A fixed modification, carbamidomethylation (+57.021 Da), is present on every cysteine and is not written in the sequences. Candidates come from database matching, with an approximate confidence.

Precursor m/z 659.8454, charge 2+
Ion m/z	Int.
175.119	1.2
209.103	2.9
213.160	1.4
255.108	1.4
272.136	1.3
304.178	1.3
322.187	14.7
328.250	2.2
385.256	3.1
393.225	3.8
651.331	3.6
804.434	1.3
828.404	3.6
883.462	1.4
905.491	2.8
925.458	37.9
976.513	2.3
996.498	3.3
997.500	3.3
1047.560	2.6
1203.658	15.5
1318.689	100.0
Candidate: DRAATSPALFNR - 95%
Modifications: none | Molecular formula: C56H91N19O18 | Monoisotopic mass: 1317.6789 Da | Precursor error: -2.0 ppm | Matched intensity: 63% | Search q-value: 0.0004 | Neutral mass: 1317.676 Da | Order not shown by the fragments: S6-L9, F10-N11
Fragment annotation: 1318.689 = prec | 1203.658 = y11 | 651.331 = prec-NH3²⁺ | 905.491 = y8 | 1047.560 = y10 | 976.513 = y9 | 883.462 = b9 | 255.108 = b2-NH3 | 804.434 = y7 | 272.136 = b2 | 175.119 = y1

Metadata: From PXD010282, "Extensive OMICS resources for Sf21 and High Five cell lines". The study's record names Spodoptera frugiperda and Trichoplusia ni. Experimental condition: strain: High Five; material: cells; extract: tryptic peptides, high pH reversed-phase prefractionated; method: MaxQuant Andromeda peak list, HCD FTMS. The peptides come from proteins digested with trypsin. Peaks come from MaxQuant's processed lists, in which most multiply charged fragments are given as 1+.